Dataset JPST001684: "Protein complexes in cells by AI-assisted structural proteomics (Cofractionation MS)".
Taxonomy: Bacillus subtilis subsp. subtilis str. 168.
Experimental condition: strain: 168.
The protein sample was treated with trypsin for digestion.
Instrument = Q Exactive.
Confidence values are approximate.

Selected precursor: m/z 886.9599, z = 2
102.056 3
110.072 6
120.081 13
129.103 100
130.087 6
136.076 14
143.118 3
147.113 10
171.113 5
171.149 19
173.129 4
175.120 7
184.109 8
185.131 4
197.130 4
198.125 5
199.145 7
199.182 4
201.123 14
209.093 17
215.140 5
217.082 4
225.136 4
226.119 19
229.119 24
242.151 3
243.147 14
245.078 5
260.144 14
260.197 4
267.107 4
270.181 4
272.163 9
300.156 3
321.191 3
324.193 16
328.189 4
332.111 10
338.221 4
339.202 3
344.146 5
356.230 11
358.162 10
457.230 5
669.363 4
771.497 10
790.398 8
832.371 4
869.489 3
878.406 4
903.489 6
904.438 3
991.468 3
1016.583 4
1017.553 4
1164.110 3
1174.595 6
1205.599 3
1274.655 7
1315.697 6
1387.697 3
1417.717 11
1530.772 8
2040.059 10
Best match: NKLEDYDILTLMK(+14.02)Y (probable, 90%)
Modifications: methylation on K13; Elemental formula: C81H129N17O25S; Monoisotopic mass: 1771.9066 Da; Error: -0.8 ppm; Share of listed intensity explained: 24%; Cleavages seen: 7 of 13; Observed mass: 1771.905 Da; Residues the ladder does not order: N1-K2, E4-D7, L11-M12, K13-Y14
Identified fragments: b2-NH3+ = 226.119; y2+ = 324.193; b2+ = 243.147; imm(Y) = 136.076; b3+ = 356.230; y11+ = 1417.717; int. LED = 358.162; y12+ = 1530.772; b3-H2O+ = 338.221; b7+ = 878.406; y5+ = 669.363; b2-H2O+ = 225.136; b8+ = 991.468; b10+ = 1205.599; imm(E) = 102.056; b3-NH3+ = 339.202